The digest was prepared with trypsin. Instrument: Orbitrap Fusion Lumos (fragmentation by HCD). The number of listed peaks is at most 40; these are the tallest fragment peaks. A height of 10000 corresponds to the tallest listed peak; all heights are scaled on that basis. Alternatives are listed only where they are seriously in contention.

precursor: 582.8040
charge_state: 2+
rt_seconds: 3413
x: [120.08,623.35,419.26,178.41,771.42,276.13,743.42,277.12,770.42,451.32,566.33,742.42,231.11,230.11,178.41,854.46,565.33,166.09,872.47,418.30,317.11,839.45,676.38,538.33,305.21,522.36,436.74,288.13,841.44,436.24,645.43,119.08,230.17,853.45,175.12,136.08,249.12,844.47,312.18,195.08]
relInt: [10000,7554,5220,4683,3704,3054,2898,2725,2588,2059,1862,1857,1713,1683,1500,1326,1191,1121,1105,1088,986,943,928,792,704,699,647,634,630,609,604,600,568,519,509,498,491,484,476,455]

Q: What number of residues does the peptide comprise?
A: 7 residues long.

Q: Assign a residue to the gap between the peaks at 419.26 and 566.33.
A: Subtraction gives 147.07, which matches the residue mass of phenylalanine (F) (147.07).

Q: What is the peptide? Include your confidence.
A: [TMTpro]-NFGFTQF (0.98)

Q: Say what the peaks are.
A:
  120.08 Imm-F
  623.35 b3
  419.26 b1
  276.13 y2-H2O
  277.12 y2-NH3
  770.42 b4
  566.33 b2
  742.42 a4
  231.11 FT-H2O internal
  230.11 TQ internal
  166.09 y1
  538.33 a2
  305.21 whole tag
  853.45 b5-H2O
  249.12 FT internal

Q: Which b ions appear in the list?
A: b1, b2, b3 and b4.

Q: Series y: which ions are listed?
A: y1.

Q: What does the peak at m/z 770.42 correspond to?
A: What appears at m/z 770.42 is b4, namely the first 4 residues (NFGF), charge 1+.

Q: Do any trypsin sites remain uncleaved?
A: No missed sites.